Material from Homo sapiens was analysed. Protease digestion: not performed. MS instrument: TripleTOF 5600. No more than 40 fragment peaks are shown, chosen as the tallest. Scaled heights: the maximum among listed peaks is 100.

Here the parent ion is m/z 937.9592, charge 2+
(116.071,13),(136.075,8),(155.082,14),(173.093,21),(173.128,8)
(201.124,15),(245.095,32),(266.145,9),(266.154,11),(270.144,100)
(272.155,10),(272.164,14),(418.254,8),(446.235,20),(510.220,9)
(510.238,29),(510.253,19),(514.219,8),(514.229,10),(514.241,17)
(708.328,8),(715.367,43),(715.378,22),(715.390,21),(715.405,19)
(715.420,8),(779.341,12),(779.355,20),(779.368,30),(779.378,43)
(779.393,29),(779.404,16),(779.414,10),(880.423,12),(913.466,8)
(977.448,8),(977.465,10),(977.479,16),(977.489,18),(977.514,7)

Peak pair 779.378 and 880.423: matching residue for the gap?
The difference is 101.045, which corresponds to threonine (T), residue mass 101.048.

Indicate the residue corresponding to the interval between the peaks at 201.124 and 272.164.
The peaks are 71.040 apart, matching alanine (A) with residue mass 71.037.

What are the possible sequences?
1. TVAVNSYYPTPPAPM(ox)PGP, probability 0.99

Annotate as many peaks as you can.
m/z 270.144: y3
m/z 779.378: y8
m/z 510.238: internal-PPAPM(ox)
m/z 715.378: y8-CH4SO
m/z 173.093: y2
m/z 977.479: y10
m/z 201.124: b2
m/z 155.082: y2-H2O
m/z 272.164: b3
m/z 116.071: y1
m/z 880.423: y9
m/z 514.229: y5
m/z 173.128: a2
m/z 136.075: immonium Y

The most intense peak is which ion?
Ion: y3. m/z: 270.144. Corresponds to the last 3 residues (PGP), charge 1+.